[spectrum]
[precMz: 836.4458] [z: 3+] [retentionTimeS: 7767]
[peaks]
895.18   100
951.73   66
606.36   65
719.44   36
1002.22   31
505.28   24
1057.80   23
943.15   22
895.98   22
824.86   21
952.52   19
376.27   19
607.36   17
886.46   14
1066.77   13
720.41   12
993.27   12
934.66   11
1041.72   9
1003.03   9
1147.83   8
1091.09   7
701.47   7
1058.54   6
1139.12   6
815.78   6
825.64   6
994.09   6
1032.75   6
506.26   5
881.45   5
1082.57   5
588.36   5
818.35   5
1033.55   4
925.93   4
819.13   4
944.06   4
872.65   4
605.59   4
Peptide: NVLVTLYERDEDNNLLTEK(+229.16) (near certain)
Modifications: a TMT 6/10/11-plex tag on K19 | Formula: C106[13C]4H180N27[15N]O38 | Calculated mass: 2506.3118 Da | Error: +1.5 ppm | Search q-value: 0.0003 | Source protein: SPARC (SPARC, P09486) | Location: 173-191 | Organism: Homo sapiens | Measured neutral mass: 2506.316 Da | Order not fixed by the main ion series: N1-V2, T5-L6, Y7-L15
Fragment annotation: b15++ at 895.18, b16++ at 951.73, y3+ at 606.36, y4+ at 719.44, b17++ at 1002.22, y2+ at 505.28, b18-H2O++ at 1057.80, y1+ at 376.27, y3+ M+1 at 607.36, b18++ at 1066.77, y4+ M+1 at 720.41, b17-H2O++ at 993.27, y13++ at 934.66, y15++ at 1041.72, y17++ at 1147.83, y16++ at 1091.09, y15-H2O++ at 1032.75, y2+ M+1 at 506.26

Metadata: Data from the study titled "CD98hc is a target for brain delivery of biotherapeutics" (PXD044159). Material from Homo sapiens was analysed. The study engineers an Fc-based transport vehicle binding CD98hc (SLC3A2) to carry antibodies across the blood-brain barrier, and characterises its kinetics and biodistribution in knock-in mice and cynomolgus monkeys. These runs are TMT-multiplexed proteomics of isolated brain vessels (capillaries), likely used to profile membrane transporter targets such as CD98hc at the blood-brain barrier. The runs are two TMT sets, each split into 8 high-pH fractions. Enzyme: trypsin. Precursors were fragmented using CID; instrument: Orbitrap Fusion. The fragment scans are low resolution (about ±0.5 m/z).